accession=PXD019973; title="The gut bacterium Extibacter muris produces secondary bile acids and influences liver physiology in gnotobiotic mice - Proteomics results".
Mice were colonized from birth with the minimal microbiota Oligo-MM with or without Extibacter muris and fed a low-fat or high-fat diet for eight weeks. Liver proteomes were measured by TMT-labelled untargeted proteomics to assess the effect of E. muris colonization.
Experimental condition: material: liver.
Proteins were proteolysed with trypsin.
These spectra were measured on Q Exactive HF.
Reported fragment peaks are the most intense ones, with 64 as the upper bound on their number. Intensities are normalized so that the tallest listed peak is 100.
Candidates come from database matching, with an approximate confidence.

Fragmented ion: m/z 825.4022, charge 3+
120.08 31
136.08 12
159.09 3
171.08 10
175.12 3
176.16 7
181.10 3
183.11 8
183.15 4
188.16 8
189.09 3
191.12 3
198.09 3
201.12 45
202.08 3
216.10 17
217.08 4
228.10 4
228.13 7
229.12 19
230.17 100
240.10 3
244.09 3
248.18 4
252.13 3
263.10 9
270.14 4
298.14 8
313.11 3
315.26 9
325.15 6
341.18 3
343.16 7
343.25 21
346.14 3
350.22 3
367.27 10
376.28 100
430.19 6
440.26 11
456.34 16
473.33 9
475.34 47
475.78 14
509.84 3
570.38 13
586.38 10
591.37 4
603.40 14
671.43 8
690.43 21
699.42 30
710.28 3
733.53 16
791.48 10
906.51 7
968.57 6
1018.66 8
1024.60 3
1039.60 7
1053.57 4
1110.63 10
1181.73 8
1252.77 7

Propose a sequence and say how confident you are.
DLNSQADSLMTSSAFDTSQVK[+229.1629]
Estimated probability: 99%

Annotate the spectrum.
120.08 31 F immonium
136.08 12 none
159.09 3 none
171.08 10 int(TS-18)
175.12 3 none
176.16 7 none
181.10 3 none
183.11 8 none
183.15 4 none
188.16 8 none
189.09 3 int(TS)
191.12 3 none
198.09 3 int(SQ-18)
201.12 45 a2
202.08 3 int(NS)
216.10 17 int(SQ)
217.08 4 int(DT)
228.10 4 none
228.13 7 int(LN)
229.12 19 b2
230.17 100 intact tag
240.10 3 none
244.09 3 none
248.18 4 none
252.13 3 none
263.10 9 int(FD)
270.14 4 none
298.14 8 none
313.11 3 none
315.26 9 none
325.15 6 b3-18
341.18 3 none
343.16 7 b3
343.25 21 none
346.14 3 none
350.22 3 none
367.27 10 none
376.28 100 y1
430.19 6 b4
440.26 11 none
456.34 16 none
473.33 9 none
475.34 47 y2
475.78 14 none
509.84 3 none
570.38 13 none
586.38 10 y3-17
591.37 4 none
603.40 14 y3
671.43 8 none
690.43 21 y4
699.42 30 none
710.28 3 none
733.53 16 none
791.48 10 y5
906.51 7 y6
968.57 6 none
1018.66 8 none
1024.60 3 none
1039.60 7 none
1053.57 4 y7
1110.63 10 none
1181.73 8 none
1252.77 7 none

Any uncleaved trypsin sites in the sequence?
No.

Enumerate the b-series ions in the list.
b2, b3 and b4.

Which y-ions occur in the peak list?
y1, y2, y3, y4, y5, y6 and y7.